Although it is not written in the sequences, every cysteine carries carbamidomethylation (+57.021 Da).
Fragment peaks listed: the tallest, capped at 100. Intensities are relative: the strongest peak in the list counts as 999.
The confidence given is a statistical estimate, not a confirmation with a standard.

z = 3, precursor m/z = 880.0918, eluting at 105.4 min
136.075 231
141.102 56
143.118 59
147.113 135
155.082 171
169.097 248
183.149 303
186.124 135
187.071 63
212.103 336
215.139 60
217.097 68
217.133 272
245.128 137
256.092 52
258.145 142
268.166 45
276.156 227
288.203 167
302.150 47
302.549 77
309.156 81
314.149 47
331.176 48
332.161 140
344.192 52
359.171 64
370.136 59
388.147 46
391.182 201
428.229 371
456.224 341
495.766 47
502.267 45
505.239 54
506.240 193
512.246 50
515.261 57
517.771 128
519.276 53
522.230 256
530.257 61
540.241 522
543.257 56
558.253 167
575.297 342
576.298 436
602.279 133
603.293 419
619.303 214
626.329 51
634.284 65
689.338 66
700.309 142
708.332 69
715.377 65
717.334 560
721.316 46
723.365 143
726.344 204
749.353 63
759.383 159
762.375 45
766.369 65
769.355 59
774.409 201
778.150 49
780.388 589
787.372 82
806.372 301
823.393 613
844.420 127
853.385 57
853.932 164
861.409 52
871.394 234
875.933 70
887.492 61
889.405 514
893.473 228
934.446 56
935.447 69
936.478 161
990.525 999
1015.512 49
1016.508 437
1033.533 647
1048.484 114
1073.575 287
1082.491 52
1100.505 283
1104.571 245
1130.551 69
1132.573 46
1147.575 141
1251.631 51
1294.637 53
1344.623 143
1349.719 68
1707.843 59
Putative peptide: not identified
Neutral mass: 2637.254 Da

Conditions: This one is from Cajanus cajan. Conditions of this sample: material: leaf. Digest: trypsin. The mass spectrometer was Q Exactive HF.